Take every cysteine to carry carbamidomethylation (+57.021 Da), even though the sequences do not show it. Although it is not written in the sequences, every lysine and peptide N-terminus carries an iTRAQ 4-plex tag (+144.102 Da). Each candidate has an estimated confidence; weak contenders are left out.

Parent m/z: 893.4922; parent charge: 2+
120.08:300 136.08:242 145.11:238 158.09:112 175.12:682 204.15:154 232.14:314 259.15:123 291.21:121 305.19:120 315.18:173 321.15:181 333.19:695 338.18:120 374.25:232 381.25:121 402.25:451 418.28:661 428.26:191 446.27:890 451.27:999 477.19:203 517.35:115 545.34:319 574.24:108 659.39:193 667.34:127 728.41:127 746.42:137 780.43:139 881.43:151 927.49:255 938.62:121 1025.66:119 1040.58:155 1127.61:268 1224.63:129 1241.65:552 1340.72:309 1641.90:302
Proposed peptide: STLVNSLFLTDLYR
Conf.: 0.99
Modified residues: only the fixed ones
Monoisotopic mass: 1784.9794 Da
Protein's organism: Mus musculus
Peak annotations: 120.08: immonium F, 136.08: immonium Y, 145.11: cleaved tag, 158.09: y_1-NH3, 175.12: y_1, 204.15: a_1, 232.14: b_1, 305.19: a_2, 315.18: b_2-H2O, 321.15: y_2-NH3, 333.19: b_2, 338.18: y_2, 418.28: a_3, 428.26: b_3-H2O, 446.27: b_3, 451.27: y_3, 517.35: a_4, 545.34: b_4, 659.39: b_5, 667.34: y_5, 728.41: b_6-H2O, 746.42: b_6, 780.43: y_6, 927.49: y_7, 1040.58: y_8, 1127.61: y_9, 1224.63: y_10-NH3, 1241.65: y_10, 1340.72: y_11

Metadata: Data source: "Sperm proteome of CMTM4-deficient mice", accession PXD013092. Organism: Mus musculus. Sample details: material: sperm; itraq mix: Cmtm4 knockout and wild type. The protein sample was treated with trypsin for digestion. Instrument = Q Exactive.